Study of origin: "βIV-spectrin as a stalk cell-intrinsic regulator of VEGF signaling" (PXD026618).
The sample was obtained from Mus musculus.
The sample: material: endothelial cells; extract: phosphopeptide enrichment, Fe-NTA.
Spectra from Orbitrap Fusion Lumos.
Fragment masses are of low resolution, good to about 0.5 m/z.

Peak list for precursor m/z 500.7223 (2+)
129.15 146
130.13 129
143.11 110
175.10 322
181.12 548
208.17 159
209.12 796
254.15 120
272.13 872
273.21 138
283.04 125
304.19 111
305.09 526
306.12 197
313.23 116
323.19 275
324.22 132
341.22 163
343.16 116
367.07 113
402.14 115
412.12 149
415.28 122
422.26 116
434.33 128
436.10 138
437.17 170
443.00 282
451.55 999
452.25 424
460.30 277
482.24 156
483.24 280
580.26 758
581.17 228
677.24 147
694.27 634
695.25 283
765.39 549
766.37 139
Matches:
#1 HANPAAS[Phospho]PR: 0.99
Elemental formula: C38H62N15O15P | Matched intensity: 67% | Bonds covered: 4 of 8 | Protein match: Claspin (Clspn, Q80YR7) | Location: 545-553 | Measured neutral mass: 999.430 Da | Order not shown by the fragments: H1-A2, P4-S7
Assigned peaks:
y1 175.10
a2 181.12
b2 209.12
y2-H2O 254.15
y2 272.13
b3-H2O 305.09
b3 323.19
y3-H3PO4 341.22
b4-H2O 402.14
y4-H3PO4 412.12
precursor-H3PO4++ 451.55
y5-H3PO4 483.24
y6-H3PO4 580.26
y7-H3PO4 694.27
y7-H3PO4 isotope 695.25
y8-H3PO4 765.39
y8-H3PO4 isotope 766.37